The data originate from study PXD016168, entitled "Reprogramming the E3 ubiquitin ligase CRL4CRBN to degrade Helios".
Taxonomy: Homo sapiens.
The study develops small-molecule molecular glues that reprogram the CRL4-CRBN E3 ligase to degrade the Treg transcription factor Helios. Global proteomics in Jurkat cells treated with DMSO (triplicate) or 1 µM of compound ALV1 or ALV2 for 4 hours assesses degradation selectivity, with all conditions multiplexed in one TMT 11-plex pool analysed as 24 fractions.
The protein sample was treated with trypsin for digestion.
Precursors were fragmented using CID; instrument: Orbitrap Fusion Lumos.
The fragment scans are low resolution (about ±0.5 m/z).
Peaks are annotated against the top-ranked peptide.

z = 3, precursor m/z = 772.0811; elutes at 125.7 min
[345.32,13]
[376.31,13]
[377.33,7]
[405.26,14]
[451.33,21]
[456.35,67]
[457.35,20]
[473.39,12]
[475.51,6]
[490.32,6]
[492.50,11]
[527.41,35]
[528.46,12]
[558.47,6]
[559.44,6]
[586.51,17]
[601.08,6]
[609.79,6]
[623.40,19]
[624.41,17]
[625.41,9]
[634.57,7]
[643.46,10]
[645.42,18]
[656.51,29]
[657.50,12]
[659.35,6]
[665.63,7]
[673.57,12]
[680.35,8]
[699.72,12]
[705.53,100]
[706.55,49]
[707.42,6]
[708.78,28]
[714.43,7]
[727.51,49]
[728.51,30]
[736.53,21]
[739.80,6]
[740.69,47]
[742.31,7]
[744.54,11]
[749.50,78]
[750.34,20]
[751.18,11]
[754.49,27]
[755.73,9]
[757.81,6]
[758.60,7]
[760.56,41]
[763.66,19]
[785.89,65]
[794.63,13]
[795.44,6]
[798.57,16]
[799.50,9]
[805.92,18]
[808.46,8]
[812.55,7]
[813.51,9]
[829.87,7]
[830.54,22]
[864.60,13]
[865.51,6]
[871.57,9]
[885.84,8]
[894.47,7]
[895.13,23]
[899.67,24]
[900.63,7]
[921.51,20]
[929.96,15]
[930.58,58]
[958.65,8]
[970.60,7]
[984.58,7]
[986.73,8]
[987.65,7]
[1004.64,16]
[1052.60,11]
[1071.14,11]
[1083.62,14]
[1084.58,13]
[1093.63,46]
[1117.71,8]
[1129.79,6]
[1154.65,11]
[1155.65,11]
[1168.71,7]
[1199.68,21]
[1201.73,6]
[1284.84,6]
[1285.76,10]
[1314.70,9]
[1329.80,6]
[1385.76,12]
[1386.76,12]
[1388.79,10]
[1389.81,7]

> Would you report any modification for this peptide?
Yes, the peptide has a TMT 6/10/11-plex tag on the N-terminus.

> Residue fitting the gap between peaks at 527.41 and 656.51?
Gap: 129.10 | Match: glutamate (E) | Residue mass: 129.04

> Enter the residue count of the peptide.
Its length is 20 residues.

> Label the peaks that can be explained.
456.35	y4
527.41	y5 +A
656.51	y6 +E
727.51	y7 +A
798.57	y8 +A
986.73	y10 +ST
1314.70	y13 +EAQ
558.47	b3 +[+229.1629]-SQL
705.53	b4 +F
1129.79	b8
794.63	b13^2
894.47	b15^2 +AE
1168.71	y12-NH3
708.78	y14^2 or b11^2
899.67	b6 or y9
457.35	y4 iso1
528.46	y5 iso1
657.50	y6 iso1
706.55	b4 iso1
728.51	y7 iso1
799.50	y8 iso1

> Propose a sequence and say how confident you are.
[+229.1629]-SQLFPPTEAQSTAAEAPLAR
Match probability: 0.99

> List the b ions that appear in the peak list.
b3, b4, b8, b13 and b15.

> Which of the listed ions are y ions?
y4, y5, y6, y7, y8, y10 and y13.